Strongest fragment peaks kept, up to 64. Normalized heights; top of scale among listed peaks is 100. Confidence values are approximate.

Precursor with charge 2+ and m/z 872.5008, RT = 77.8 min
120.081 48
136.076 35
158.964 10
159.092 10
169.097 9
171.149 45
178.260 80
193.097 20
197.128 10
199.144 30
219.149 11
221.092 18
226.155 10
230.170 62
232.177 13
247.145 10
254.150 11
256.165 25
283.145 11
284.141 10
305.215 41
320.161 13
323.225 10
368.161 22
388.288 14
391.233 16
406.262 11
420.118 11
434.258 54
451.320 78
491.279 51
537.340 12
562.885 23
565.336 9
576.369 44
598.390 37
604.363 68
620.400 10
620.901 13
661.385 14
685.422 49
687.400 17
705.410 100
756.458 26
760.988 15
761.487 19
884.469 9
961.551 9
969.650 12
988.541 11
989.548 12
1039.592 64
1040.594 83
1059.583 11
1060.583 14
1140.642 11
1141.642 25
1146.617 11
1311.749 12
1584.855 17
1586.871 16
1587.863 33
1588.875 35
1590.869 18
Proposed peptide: [+304.2071]-EGITPWASFK[+304.2071] - very high, 99%
Modifications: a TMTpro tag on the N-terminus and a TMTpro tag on K10; Chemical formula: C70[13C]14H128N14[15N]4O21; Calculated mass: 1742.9853 Da; Bonds covered: 8 of 9; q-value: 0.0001; Protein's organism: Mus musculus; Neutral mass: 1742.987 Da; Residues the ladder does not order: P5-W6
Explained peaks: 120.081 = Imm-F, 159.092 = Imm-W, 284.141 = internal-PW, 305.215 = tag ion, 406.262 = a1+, 434.258 = b1+, 451.320 = y1+, 491.279 = b2+, 576.369 = a3+, 598.390 = y2+, 604.363 = b3+, 685.422 = y3+, 687.400 = b4-H2O+, 705.410 = b4+, 756.458 = y4+, 988.541 = b6+, 989.548 = b6+ 13C, 1039.592 = y6+, 1059.583 = b7+, 1060.583 = b7+ 13C, 1140.642 = y7+, 1146.617 = b8+

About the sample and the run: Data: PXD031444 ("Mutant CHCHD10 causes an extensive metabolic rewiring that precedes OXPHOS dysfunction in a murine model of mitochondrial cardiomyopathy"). Species sampled: Mus musculus. Sample conditions: material: heart. Digested with trypsin. These are HCD spectra acquired on Orbitrap Fusion Lumos.